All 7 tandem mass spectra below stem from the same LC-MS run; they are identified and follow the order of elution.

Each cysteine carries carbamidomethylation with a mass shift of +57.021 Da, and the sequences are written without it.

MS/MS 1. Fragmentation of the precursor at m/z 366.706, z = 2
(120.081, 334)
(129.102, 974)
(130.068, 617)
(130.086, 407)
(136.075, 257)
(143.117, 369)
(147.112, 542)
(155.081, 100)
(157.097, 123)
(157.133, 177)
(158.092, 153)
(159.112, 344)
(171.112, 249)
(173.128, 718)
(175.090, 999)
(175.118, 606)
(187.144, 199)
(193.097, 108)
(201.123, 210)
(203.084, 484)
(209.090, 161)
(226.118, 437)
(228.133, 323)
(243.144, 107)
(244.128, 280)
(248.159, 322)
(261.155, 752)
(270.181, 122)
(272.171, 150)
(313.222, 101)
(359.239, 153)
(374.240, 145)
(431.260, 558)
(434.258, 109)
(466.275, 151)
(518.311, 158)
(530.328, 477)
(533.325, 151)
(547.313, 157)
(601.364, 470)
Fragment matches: [(147.112, "y1 +K"), (261.155, "y2 +N"), (374.240, "y3 +L"), (431.260, "y4 +G"), (530.328, "y5 +V"), (601.364, "y6 +A"), (203.084, "b2 +MA"), (129.102, "y1-H2O"), (130.086, "y1-NH3"), (243.144, "y2-H2O"), (244.128, "y2-NH3"), (175.090, "a2"), (228.133, "AVG internal"), (270.181, "VGL internal")]
Peptide: MAVGLNK
Confidence: 99%
Competing matches: none found
Elemental formula: C31H57N9O9S
Monoisotopic mass: 731.4000 Da
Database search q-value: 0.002
Source protein: Large ribosomal subunit protein eL36 (Rpl36, P47964)
Order not fixed by the main ion series: none

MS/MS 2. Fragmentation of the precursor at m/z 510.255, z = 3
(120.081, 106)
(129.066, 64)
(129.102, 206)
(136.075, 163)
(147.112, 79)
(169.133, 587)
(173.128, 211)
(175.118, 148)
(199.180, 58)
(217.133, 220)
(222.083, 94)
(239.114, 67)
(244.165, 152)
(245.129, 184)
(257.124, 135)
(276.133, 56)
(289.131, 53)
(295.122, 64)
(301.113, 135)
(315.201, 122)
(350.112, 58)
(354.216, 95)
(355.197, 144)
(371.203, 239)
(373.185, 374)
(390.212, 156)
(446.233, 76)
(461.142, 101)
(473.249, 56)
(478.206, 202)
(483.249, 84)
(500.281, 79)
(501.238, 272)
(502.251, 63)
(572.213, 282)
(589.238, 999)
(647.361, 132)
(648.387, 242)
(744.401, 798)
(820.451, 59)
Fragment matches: [(147.112, "y1 +K"), (244.165, "y2 +P"), (500.281, "y4 +QQ"), (744.401, "y6 +PF"), (289.131, "b2 +KC"), (589.238, "b5 +N(+0.98)GQ"), (295.122, "b5^2"), (129.102, "y1-H2O"), (355.197, "y3-NH3"), (483.249, "y4-NH3"), (572.213, "b5-NH3"), (217.133, "PF-CO internal"), (245.129, "PF internal"), (257.124, "QQ internal"), (276.133, "FQ internal"), (301.113, "N(+0.98)GQ internal"), (373.185, "PFQ internal"), (461.142, "CN(+0.98)GQ internal"), (120.081, "Imm-F")]
Peptide: KCN(+0.98)GQPVPFQQPK
Confidence: 95%
Competing matches: none found
Elemental formula: C67H105N19O20S
Monoisotopic mass: 1527.7504 Da
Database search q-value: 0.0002
Source protein: Lymphocyte-specific helicase (Hells, Q60848)
Order not fixed by the main ion series: K1-C2, N3-Q5, P6-V7, P8-F9

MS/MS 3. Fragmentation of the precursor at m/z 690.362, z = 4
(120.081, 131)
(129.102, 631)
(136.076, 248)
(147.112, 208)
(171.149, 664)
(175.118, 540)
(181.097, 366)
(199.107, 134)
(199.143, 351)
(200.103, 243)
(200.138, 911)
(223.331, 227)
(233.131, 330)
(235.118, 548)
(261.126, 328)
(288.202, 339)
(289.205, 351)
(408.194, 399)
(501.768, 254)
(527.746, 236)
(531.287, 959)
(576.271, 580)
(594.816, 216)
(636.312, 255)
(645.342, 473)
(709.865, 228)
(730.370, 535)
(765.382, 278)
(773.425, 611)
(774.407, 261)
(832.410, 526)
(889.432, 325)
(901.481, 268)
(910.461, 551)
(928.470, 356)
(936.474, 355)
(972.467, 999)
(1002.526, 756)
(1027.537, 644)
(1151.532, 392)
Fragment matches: [(175.118, "y1 +R"), (531.287, "y5"), (773.425, "y8 +GGK"), (901.481, "y9 +Q"), (1002.526, "y10 +T"), (501.768, "y10^2"), (594.816, "y12^2 +SV"), (645.342, "y13^2 +T"), (709.865, "y14^2 +E"), (730.370, "b7"), (928.470, "b9 +PT"), (1027.537, "b10 +V"), (765.382, "y15-NH3^2"), (120.081, "b2-H2O^2"), (910.461, "b9-H2O")]
Peptide: KQSGVTEPTVLAQETSVTQGGKPTASR isolated at M+1
Confidence: 90%
Competing matches: none found
Elemental formula: C115H197N35O43
Monoisotopic mass: 2756.4305 Da
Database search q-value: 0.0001
Source protein: Predicted gene, 17266 (Gm17266, A0A494BAC1)
Order not fixed by the main ion series: K1-E7, P8-T9, L11-Q13, S16-V17, G20-K22, P23-S26

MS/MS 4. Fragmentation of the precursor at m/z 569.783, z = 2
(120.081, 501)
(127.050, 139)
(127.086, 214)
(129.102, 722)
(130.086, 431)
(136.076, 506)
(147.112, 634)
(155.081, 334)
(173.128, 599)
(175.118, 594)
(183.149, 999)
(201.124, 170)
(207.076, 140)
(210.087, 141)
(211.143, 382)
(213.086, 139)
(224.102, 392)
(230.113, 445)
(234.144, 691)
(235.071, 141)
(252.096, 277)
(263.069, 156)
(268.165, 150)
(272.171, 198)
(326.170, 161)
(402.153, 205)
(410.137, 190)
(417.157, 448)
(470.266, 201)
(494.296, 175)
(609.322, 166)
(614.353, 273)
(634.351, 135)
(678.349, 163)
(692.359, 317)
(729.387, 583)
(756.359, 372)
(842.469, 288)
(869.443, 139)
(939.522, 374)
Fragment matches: [(147.112, "y1 +K"), (234.144, "y2 +S"), (494.296, "y4 +FI"), (609.322, "y5 +D"), (756.359, "y6 +M(+15.99)"), (869.443, "y7 +I"), (129.102, "y1-H2O"), (130.086, "y1-NH3"), (692.359, "y6-CH4SO"), (252.096, "b3-NH3"), (268.165, "GPI internal"), (410.137, "M(+15.99)DF internal"), (120.081, "Imm-F")]
Peptide: NGPIM(+15.99)DFISK isolated at M+1
Confidence: 99%
Competing matches: none found
Elemental formula: C50H80N12O16S
Monoisotopic mass: 1136.5536 Da
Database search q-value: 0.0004
Source protein: HORMA domain-containing protein 1 (Hormad1, Q9D5T7)
Order not fixed by the main ion series: N1-P3, F7-I8

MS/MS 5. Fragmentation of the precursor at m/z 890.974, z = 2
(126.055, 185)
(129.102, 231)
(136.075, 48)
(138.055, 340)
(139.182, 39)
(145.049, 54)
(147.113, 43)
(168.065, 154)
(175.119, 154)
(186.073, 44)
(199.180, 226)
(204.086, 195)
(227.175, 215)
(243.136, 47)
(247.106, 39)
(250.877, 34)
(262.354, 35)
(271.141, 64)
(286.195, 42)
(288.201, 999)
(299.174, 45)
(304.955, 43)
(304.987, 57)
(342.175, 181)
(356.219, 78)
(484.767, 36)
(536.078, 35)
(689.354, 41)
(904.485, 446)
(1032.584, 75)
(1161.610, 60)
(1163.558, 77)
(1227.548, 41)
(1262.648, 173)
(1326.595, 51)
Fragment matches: [(175.119, "y1 +R"), (288.201, "y2 +L"), (904.485, "y7"), (1032.584, "y8 +K"), (1161.610, "y9 +E"), (227.175, "b2 +LL"), (356.219, "b3 +E"), (199.180, "a2"), (243.136, "LE internal"), (136.075, "Imm-Y")]
Peptide: LLEYTEKPLYQN(+0.98)LR
Confidence: 99%
Competing matches: none found
Elemental formula: C82H129N19O25
Monoisotopic mass: 1779.9407 Da
Source protein: Serine/threonine-protein kinase VRK1 (Vrk1, Q80X41)
Order not fixed by the main ion series: Y4-T5, P8-N12

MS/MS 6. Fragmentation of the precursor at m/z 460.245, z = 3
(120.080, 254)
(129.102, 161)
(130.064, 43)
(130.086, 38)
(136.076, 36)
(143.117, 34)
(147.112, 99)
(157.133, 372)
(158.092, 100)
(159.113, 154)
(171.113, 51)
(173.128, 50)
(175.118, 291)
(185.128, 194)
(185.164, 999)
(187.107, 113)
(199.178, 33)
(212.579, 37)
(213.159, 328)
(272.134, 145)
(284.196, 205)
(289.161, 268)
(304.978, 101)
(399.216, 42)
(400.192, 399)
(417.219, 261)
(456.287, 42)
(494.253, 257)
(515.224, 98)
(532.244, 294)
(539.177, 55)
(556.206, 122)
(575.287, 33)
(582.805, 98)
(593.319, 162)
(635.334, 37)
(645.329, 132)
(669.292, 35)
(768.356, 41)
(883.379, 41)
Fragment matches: [(175.118, "y1 +R"), (289.161, "y2 +N"), (417.219, "y3 +Q"), (556.206, "y4 +D(+23.96)"), (669.292, "y5 +I"), (768.356, "y6 +V"), (883.379, "y7 +D"), (213.159, "b2 +LV"), (284.196, "b3 +A"), (158.092, "y1-NH3"), (272.134, "y2-NH3"), (400.192, "y3-NH3"), (539.177, "y4-NH3"), (185.164, "a2"), (143.117, "VA-CO internal"), (157.133, "AI-CO internal"), (171.113, "VA internal"), (185.128, "AI internal")]
Peptide: LVAIVDVIDQNR with an aluminium ion in place of three protons (+23.958 Da) (unlocalised)
Confidence: 90%
Competing matches: none found

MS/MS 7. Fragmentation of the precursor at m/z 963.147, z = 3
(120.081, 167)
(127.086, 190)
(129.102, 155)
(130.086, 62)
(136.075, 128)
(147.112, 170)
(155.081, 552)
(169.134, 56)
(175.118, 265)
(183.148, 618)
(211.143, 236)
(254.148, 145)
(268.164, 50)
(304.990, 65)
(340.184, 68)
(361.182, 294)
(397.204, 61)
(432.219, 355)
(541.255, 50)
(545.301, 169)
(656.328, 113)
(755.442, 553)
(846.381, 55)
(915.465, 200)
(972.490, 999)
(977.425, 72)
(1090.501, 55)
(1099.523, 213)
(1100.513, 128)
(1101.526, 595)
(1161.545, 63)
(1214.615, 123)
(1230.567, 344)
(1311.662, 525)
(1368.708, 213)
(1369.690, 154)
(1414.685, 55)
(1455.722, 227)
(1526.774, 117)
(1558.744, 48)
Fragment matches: [(175.118, "y1 +R"), (361.182, "y3 +GE"), (432.219, "y4 +A"), (545.301, "y5 +L"), (755.442, "y7 +PL"), (915.465, "y8 +C"), (972.490, "y9 +G"), (1101.526, "y10 +E"), (1214.615, "y11 +I"), (1311.662, "y12 +P"), (656.328, "y12^2"), (1368.708, "y13 +G"), (1455.722, "y14 +S"), (1526.774, "y15 +A"), (1414.685, "y28^2"), (155.081, "b2 +GP"), (254.148, "b3 +V"), (1099.523, "b12"), (127.086, "a2"), (183.148, "PI-CO internal"), (211.143, "PI internal"), (268.164, "GPI internal"), (340.184, "PIE internal"), (397.204, "GPIE internal")]
Peptide: GPVPSTSGLSSEM(+15.99)LASGPIEGCPLLAGER isolated at M+2
Confidence: 90%
Competing matches: none found
Elemental formula: C121H201N33O44S2
Monoisotopic mass: 2884.3947 Da
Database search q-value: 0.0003
Source protein: Ubiquitin carboxyl-terminal hydrolase 19 (Usp19, Q3UJD6)
Order not fixed by the main ion series: P4-E12, M13-L14, P23-L24, G27-E28

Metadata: Material from Mus musculus was analysed. The sample: material: male germ cells; fraction: fraction 3. Digestion of the proteins employed trypsin. MS instrument: Q Exactive HF | fragmentation: HCD.